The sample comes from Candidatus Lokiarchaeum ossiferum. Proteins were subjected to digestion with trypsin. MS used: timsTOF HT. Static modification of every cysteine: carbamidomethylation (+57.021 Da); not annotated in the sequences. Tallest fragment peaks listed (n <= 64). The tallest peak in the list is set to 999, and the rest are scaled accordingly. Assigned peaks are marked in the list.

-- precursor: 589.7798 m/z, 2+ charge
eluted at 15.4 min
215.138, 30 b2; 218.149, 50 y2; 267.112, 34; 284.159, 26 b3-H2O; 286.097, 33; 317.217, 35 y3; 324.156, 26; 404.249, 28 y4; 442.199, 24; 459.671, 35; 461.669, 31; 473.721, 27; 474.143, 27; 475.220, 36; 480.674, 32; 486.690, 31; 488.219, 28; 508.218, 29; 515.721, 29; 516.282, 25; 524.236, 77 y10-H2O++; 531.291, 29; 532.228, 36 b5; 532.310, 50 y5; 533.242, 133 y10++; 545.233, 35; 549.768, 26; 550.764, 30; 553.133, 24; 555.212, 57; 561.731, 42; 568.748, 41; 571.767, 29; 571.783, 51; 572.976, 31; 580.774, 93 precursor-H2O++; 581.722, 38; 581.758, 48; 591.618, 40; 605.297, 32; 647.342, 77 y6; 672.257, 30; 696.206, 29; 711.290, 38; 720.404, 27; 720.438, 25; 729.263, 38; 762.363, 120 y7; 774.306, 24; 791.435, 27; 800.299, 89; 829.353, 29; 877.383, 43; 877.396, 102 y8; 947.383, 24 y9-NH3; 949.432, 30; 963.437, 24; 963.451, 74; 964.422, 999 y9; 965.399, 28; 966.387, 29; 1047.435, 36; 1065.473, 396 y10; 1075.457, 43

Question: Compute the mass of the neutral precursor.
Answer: Taking the proton mass 1.00728 off the m/z and then multiplying by 2 gives 1177.545 Da.

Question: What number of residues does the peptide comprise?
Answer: 11 amino acid residues.

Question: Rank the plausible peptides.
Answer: ITSDDDQSVAK
Certainty: firm, 99%
Other contenders: nothing close

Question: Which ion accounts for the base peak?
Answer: The signal at m/z 964.422 is annotated y9: the last 9 residues (SDDDQSVAK), charge 1+.

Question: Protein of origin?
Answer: PCI domain-containing protein (NEF87_003698, A0ABY6HV68), residues 642 to 652.

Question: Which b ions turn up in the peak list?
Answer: b2 and b5.